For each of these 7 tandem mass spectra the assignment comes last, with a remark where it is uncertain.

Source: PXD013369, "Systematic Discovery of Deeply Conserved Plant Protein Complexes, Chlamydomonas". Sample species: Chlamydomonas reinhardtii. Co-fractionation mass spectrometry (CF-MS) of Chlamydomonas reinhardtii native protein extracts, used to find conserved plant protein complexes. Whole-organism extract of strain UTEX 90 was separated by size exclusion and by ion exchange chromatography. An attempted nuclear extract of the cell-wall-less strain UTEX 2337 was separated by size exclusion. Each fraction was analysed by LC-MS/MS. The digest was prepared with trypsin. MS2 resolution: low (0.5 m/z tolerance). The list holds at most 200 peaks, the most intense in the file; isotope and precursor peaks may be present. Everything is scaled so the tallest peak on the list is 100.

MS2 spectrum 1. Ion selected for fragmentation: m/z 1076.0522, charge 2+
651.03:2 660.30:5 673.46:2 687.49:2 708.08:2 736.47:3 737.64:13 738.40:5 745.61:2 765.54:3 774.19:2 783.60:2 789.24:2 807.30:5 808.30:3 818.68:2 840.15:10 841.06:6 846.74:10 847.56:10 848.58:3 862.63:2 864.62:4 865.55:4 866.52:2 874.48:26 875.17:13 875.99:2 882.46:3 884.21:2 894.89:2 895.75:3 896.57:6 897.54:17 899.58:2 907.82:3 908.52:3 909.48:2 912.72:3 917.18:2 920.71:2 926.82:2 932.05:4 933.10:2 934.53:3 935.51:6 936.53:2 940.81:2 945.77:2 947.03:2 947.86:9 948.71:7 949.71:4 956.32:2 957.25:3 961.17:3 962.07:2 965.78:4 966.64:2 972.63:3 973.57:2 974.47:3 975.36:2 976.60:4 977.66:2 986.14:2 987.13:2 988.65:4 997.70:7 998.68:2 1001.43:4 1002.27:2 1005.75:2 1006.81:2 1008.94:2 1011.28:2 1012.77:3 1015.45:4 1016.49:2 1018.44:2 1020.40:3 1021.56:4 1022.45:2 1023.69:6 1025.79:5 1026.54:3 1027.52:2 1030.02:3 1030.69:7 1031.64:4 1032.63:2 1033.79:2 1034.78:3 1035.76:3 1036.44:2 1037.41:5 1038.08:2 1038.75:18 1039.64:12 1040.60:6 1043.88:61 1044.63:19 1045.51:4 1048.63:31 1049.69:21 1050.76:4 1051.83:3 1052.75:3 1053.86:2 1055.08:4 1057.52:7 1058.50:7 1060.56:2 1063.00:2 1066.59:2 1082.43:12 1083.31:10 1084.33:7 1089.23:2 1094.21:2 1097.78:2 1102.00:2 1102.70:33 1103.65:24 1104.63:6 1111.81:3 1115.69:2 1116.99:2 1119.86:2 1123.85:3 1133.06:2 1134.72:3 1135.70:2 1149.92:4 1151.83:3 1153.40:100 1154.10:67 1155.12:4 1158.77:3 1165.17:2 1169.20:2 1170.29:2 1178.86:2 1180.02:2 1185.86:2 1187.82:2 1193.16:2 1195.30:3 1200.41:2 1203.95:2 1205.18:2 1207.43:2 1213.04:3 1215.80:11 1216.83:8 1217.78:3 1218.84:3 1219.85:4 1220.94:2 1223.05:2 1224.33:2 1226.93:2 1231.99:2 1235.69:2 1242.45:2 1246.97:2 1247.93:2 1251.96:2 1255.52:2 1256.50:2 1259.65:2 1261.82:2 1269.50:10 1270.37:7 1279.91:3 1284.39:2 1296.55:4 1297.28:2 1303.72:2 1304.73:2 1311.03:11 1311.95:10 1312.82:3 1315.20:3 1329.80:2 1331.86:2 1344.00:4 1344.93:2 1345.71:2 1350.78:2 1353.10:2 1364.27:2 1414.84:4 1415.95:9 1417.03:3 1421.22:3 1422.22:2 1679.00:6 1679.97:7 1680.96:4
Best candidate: YVVSGDDAKLPASPM(+15.99)AIMLR at M+1
Confidence: 0.30
Runners-up: YVVSGDDAKLPASPMAIM(+15.99)LR at M+1 - 0.10
Explained peaks (first sequence):
y(8)	934.53
y(10)	1102.70
y(11)	1215.80
y(13)	1414.84
b(7)	736.47
b(9)	935.51
b(10)	1048.63
b(13)	1303.72
b(10)-18	1030.69
b(9) iso1	936.53
b(10) iso1	1049.69
y(10) iso1	1103.65
b(13) iso1	1304.73

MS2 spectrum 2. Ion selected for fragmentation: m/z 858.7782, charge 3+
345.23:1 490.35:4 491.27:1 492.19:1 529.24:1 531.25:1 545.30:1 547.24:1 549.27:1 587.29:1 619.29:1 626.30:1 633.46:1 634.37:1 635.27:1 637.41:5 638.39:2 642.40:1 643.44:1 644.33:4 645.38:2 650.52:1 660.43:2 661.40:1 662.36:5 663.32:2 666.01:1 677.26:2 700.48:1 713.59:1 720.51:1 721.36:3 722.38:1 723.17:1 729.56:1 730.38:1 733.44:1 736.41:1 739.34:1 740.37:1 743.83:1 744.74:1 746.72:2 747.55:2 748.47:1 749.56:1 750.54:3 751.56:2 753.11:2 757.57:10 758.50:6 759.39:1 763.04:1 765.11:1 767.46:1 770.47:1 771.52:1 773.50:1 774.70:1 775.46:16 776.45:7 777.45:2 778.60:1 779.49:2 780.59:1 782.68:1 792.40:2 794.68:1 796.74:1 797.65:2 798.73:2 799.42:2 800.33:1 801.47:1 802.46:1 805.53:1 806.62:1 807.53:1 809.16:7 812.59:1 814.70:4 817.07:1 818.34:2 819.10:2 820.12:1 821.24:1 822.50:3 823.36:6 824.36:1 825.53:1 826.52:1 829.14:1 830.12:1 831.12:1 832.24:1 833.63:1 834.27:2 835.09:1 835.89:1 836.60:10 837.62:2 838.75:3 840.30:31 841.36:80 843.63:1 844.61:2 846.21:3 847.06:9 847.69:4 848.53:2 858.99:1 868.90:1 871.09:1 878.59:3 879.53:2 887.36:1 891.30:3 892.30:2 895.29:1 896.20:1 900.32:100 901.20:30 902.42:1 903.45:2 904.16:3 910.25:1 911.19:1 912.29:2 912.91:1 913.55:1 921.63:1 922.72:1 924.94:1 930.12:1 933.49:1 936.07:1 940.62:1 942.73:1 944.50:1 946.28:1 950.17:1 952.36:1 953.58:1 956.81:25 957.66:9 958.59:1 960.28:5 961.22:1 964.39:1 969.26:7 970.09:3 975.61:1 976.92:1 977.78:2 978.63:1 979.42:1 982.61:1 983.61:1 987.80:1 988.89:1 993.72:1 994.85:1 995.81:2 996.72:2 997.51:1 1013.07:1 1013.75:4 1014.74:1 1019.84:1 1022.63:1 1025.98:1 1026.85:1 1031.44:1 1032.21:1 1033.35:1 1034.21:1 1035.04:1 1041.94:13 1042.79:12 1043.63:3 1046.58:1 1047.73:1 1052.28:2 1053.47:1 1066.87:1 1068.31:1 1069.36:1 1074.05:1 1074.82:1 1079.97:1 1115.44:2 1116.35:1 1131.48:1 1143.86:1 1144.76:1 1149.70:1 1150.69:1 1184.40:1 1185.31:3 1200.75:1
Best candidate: DDGGFGLIPPLRADGDVQLFPAFR at M+1
Confidence: 0.99
Explained peaks:
y(4)	490.35
y(5)	637.41
y(6)	750.54
y(7)	878.59
y(16)(2+)	900.32
y(17)(2+)	956.81
y(19)(2+)	1041.94
b(7)	662.36
b(8)	775.46
b(19)(2+)	969.26
b(7)-18	644.33
y(4) iso1	491.27
y(5) iso1	638.39
b(7)-18 iso1	645.38
b(7) iso1	663.32
y(6) iso1	751.56
b(8) iso1	776.45
y(7) iso1	879.53

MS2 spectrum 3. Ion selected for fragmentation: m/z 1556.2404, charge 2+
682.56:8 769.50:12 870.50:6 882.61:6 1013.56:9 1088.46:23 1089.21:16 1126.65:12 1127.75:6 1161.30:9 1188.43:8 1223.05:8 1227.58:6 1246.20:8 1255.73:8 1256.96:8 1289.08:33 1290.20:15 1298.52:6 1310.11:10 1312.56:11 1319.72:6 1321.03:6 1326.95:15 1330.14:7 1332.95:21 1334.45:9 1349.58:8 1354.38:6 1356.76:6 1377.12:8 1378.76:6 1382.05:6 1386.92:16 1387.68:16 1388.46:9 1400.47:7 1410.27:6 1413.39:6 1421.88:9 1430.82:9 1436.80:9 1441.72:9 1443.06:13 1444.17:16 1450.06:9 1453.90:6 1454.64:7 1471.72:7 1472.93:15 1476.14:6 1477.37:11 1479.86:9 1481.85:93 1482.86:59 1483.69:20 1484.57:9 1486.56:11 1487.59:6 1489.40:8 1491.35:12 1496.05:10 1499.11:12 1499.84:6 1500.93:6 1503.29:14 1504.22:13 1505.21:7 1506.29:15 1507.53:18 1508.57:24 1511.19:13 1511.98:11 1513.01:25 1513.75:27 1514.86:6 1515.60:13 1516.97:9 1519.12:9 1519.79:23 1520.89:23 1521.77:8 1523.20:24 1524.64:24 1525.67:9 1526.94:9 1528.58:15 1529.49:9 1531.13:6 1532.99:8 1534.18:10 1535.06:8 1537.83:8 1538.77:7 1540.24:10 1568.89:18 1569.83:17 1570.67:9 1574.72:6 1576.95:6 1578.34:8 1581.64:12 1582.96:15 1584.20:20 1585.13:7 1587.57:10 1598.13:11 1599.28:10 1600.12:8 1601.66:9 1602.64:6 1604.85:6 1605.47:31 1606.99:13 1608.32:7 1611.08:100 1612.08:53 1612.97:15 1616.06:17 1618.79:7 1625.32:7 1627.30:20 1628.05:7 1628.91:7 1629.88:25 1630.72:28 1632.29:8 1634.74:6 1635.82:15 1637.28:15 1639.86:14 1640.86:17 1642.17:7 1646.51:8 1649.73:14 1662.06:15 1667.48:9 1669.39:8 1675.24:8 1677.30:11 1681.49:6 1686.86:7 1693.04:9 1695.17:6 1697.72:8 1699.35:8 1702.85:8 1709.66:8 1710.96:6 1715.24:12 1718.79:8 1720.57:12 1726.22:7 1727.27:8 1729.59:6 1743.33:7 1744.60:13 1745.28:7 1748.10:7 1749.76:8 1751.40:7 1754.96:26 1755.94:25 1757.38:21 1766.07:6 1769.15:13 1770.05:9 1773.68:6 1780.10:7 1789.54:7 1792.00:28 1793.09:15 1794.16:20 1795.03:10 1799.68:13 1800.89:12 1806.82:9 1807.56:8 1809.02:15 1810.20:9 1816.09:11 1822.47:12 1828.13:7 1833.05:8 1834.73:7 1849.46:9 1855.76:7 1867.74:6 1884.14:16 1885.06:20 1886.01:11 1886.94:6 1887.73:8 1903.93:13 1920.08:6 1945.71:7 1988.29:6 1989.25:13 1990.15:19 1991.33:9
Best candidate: AAAVTLDVEDLEEDASPEELMLSYVSGEK at M+1
Confidence: 0.85
Explained peaks:
y(6)	682.56
y(7)	769.50
y(8)	882.61
y(9)	1013.56
y(10)	1126.65
y(11)	1255.73
y(13)	1481.85
y(14)	1568.89
y(15)	1639.86
y(16)	1754.96
y(17)	1884.14
b(9)	870.50
b(12)	1227.58
b(13)	1356.76
b(14)	1471.72
b(16)	1629.88
b(14)-18	1453.90
y(10) iso1	1127.75
y(13) iso1	1482.86
y(14) iso1	1569.83
b(16) iso1	1630.72
y(15) iso1	1640.86
y(16) iso1	1755.94
y(17) iso1	1885.06

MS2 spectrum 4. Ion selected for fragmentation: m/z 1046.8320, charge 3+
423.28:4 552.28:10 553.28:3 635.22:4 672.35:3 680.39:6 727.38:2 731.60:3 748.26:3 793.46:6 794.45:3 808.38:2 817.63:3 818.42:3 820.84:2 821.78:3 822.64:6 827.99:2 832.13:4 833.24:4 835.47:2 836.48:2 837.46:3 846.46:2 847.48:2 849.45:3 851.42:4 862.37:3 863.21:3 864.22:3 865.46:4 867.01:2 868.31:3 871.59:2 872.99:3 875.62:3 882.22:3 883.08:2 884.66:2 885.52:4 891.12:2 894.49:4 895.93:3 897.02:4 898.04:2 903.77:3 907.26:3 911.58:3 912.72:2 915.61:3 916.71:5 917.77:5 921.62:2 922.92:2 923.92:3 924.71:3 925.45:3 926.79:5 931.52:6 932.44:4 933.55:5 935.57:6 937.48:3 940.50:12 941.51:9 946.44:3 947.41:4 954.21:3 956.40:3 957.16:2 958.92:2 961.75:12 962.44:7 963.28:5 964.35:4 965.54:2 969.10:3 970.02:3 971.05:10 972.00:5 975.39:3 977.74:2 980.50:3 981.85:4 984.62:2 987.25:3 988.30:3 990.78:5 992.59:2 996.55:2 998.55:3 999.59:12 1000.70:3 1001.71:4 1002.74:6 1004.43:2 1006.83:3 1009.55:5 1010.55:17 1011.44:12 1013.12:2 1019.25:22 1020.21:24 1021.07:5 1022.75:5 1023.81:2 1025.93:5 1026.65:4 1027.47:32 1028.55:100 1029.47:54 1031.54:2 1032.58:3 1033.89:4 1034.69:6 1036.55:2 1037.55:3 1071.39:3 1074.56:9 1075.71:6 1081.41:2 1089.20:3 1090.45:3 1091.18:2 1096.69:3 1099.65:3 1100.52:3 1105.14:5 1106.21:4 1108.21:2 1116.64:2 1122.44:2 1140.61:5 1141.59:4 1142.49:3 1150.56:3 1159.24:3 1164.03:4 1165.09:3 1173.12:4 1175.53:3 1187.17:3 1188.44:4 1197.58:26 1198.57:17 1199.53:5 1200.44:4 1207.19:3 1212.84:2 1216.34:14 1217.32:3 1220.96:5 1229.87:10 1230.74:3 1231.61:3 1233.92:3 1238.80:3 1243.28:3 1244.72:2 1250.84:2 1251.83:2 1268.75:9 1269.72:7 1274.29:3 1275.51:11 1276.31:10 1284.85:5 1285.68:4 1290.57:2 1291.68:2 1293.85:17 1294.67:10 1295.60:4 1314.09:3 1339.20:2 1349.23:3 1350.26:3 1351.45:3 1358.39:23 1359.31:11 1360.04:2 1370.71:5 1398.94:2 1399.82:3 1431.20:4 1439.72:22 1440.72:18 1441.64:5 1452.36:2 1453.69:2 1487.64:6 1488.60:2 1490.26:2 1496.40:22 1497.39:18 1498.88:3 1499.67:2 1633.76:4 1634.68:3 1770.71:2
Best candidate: KVVGC(+57.02)SC(+57.02)AVITDYGEETAGLSM(+15.99)LQEYLK at M+1
Confidence: 0.99
Explained peaks:
y(3)	423.28
y(4)	552.28
y(5)	680.39
y(6)	793.46
y(7)	940.50
y(8)	1027.47
y(9)	1140.61
y(10)	1197.58
y(11)	1268.75
b(8)	862.37
b(10)	1074.56
b(11)	1175.53
b(12)	1290.57
b(13)	1453.69
b(18)(2+)	971.05
b(19)(2+)	999.59
b(23)(2+)	1229.87
b(24)(2+)	1293.85
b(25)(2+)	1358.39
b(26)(2+)	1439.72
y(8)-17	1010.55
b(27)(2+) or y(27)-18(2+)	1496.40
y(4) iso1	553.28
y(6) iso1	794.45
y(7) iso1	941.51
y(8)-17 iso1	1011.44
b(10) iso1	1075.71
y(9) iso1	1141.59
y(10) iso1	1198.57
y(11) iso1	1269.72

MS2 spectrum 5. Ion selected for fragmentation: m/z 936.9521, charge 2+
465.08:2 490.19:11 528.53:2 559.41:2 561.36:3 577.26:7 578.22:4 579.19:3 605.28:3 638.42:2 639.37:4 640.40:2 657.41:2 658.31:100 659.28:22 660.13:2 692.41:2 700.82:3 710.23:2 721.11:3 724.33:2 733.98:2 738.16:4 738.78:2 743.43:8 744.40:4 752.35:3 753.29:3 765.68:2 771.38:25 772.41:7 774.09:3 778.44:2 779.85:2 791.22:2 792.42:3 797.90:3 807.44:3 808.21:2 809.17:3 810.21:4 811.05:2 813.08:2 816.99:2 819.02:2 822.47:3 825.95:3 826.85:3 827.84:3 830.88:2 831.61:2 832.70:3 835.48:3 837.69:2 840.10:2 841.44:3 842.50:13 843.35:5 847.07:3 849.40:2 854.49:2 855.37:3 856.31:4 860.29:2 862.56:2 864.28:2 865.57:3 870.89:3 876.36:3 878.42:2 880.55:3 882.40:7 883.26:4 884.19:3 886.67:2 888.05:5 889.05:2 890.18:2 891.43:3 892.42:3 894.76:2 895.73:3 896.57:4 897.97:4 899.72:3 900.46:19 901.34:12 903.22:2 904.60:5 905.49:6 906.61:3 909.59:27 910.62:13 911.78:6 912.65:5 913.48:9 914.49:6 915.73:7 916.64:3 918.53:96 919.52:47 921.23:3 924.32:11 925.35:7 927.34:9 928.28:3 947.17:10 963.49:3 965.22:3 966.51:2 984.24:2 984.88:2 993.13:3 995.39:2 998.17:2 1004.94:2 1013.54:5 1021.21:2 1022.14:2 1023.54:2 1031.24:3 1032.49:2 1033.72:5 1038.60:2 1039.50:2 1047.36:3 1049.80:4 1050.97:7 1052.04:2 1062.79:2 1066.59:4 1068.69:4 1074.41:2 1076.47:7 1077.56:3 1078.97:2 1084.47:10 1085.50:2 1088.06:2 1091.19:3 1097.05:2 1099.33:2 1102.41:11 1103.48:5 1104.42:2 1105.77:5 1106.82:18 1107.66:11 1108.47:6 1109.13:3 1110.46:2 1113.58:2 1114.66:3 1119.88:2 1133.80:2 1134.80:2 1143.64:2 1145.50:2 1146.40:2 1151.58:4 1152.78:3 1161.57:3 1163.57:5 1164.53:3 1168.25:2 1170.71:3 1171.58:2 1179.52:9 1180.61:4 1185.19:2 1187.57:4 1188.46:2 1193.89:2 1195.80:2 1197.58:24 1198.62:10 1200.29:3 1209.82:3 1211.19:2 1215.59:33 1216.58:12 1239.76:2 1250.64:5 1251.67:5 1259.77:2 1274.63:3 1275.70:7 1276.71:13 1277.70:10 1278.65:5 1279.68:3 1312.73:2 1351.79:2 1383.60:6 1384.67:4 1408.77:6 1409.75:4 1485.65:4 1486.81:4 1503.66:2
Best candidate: FGLM(+15.99)GTSSYAALPAPW(+31.99)R
Confidence: 0.85
Explained peaks:
y(3)	490.19
y(5)	658.31
y(6)	771.38
y(7)	842.50
y(8)	913.48
y(10)	1163.57
y(11)	1250.64
b(11)	1102.41
b(12)	1215.59
b(14)	1383.60
b(6)-18	605.28
b(11)-18	1084.47
b(12)-18	1197.58
y(5) iso1	659.28
y(6) iso1	772.41
y(7) iso1	843.35
y(8) iso1	914.49
b(11)-18 iso1	1085.50
b(11) iso1	1103.48
y(10) iso1	1164.53
b(12)-18 iso1	1198.62
b(12) iso1	1216.58
y(11) iso1	1251.67
b(14) iso1	1384.67

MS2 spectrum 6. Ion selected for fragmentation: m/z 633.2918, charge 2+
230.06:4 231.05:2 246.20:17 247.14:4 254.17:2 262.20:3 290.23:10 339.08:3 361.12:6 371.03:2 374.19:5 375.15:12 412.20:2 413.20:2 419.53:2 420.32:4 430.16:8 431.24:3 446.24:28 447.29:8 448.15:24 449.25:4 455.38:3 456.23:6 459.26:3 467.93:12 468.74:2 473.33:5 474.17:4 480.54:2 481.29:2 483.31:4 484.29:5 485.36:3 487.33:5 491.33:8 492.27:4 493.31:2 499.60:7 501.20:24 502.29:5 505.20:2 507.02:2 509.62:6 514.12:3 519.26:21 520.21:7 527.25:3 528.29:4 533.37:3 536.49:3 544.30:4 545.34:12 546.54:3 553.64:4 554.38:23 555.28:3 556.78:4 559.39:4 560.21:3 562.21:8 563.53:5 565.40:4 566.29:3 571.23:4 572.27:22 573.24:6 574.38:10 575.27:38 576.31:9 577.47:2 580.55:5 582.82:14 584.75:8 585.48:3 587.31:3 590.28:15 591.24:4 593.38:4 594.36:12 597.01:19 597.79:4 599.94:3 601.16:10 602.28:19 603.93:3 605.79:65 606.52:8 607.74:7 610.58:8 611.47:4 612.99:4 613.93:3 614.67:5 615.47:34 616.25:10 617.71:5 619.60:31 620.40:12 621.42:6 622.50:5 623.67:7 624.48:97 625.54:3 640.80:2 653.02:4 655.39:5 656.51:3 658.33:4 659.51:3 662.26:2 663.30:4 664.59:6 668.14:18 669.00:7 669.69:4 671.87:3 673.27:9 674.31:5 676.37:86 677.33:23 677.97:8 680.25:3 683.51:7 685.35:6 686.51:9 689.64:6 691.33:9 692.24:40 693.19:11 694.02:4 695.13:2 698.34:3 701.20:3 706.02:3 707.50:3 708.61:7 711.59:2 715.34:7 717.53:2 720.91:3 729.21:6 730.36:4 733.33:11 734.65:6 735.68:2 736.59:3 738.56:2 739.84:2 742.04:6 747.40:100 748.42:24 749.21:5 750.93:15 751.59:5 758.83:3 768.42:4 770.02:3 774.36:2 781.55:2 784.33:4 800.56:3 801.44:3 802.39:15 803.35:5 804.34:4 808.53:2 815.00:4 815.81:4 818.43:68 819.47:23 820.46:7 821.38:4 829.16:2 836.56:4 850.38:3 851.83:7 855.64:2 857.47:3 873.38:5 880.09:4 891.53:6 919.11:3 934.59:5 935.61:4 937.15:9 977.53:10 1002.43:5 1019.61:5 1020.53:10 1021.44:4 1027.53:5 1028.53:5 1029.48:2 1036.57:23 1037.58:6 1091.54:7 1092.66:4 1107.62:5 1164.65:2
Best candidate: TGAW(+31.99)AATEAEAR
Confidence: 0.90
Explained peaks:
y(2)	246.20
y(3)	375.15
y(4)	446.24
y(5)	575.27
y(6)	676.37
y(7)	747.40
y(8)	818.43
y(9)	1036.57
y(10)(2+)	554.38
y(11)(2+)	582.82
b(4)	448.15
b(5)	519.26
b(6)	590.28
b(7)	691.33
b(10)	1020.53
b(11)	1091.54
y(6)-18	658.33
b(4)-18	430.16
b(5)-18	501.20
b(6)-18	572.27
b(7)-18	673.27
b(8)-18	802.39
b(9)-18	873.38
b(10)-18	1002.43
precursor-18(2+)	624.48
b(4)-18 iso1	431.24
y(4) iso1	447.29
b(4) iso1	449.25
b(5)-18 iso1	502.29
b(5) iso1	520.21
b(6)-18 iso1	573.24
y(5) iso1	576.31
b(6) iso1	591.24
b(7)-18 iso1	674.31
y(6) iso1	677.33
y(7) iso1	748.42
b(8)-18 iso1	803.35
y(8) iso1	819.47
b(10) iso1	1021.44
y(9) iso1	1037.58
b(11) iso1	1092.66

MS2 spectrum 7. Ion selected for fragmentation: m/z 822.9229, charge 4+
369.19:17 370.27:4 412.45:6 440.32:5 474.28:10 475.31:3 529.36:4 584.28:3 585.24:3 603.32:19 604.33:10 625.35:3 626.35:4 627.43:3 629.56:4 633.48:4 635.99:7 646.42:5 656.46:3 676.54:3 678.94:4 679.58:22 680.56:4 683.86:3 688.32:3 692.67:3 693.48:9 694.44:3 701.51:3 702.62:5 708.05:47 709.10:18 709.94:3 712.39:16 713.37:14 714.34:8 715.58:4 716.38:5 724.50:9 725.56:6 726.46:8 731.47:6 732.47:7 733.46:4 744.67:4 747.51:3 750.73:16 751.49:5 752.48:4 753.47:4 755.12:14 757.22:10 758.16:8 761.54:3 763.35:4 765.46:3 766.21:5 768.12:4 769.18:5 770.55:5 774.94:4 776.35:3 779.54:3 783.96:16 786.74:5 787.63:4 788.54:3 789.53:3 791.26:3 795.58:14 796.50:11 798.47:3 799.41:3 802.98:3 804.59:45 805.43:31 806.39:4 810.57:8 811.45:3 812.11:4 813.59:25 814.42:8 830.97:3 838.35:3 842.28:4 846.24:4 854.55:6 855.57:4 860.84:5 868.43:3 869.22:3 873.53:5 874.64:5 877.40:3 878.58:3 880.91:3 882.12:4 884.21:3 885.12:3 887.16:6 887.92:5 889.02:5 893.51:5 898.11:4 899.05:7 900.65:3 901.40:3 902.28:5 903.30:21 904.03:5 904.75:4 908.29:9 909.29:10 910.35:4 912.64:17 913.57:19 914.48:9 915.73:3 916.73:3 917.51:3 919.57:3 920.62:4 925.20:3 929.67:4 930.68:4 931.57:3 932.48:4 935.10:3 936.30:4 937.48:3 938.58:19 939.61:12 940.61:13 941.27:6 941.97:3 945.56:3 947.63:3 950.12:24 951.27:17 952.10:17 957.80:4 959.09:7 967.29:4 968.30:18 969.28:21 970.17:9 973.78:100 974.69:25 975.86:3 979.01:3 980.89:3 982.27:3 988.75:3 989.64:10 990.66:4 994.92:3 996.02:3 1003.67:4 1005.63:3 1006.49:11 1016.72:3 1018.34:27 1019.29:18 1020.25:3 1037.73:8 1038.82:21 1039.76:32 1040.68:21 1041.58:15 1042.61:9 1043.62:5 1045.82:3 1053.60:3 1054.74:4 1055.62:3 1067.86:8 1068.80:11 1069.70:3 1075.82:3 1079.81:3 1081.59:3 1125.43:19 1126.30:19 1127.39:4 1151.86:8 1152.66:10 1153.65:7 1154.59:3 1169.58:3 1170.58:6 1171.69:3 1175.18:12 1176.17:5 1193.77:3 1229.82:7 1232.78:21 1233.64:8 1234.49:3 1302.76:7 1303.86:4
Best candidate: AAYPVGRPHN(+0.98)LTLLDGEMVVDVDPTGQAPPR at M+2
Confidence: 0.85
Runners-up: AAYPVGRPHNLTLLDGEMVVDVDPTGQAPPR at M+3 - 0.05
Explained peaks (first sequence):
y(3)	369.19
y(4)	440.32
y(6)	625.35
y(7)	726.46
y(9)	938.58
y(11)	1152.66
b(15)(2+)	810.57
b(18)(2+)	969.28
b(19)(3+)	679.58
b(21)(2+)	1125.43
b(22)(2+)	1175.18
b(22)(3+)	783.96
b(23)(2+)	1232.78
b(28)(3+)	973.78
y(3) iso1	370.27
y(9) iso1	939.61
y(11) iso1	1153.65